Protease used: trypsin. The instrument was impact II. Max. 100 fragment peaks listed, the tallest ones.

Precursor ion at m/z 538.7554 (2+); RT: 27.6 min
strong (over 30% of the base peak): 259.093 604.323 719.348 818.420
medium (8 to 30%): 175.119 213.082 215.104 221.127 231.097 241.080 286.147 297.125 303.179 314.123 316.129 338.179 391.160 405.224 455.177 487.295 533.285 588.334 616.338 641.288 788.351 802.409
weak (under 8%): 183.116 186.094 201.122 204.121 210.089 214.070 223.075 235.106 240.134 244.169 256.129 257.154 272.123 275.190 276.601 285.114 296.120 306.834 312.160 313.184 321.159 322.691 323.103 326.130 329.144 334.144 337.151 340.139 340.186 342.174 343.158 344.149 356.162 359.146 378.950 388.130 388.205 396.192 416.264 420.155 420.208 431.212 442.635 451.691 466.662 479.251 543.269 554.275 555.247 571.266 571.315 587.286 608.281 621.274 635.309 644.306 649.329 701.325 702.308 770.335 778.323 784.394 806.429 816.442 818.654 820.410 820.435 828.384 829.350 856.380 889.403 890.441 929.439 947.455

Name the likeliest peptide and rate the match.
* EEVDAQMVR, 0.99

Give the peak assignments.
175.119: y1, 215.104: int(VD), 231.097: a2, 241.080: b2-H2O, 259.093: b2, 388.205: y3-NH3, 405.224: y3, 455.177: b4-H2O, 533.285: y4, 604.323: y5, 719.348: y6, 818.420: y7, 929.439: y8-H2O, 947.455: y8

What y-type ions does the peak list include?
y1, y3, y4, y5, y6, y7 and y8.

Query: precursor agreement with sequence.
The m/z calculates to 538.7557, so the error is -0.5 ppm.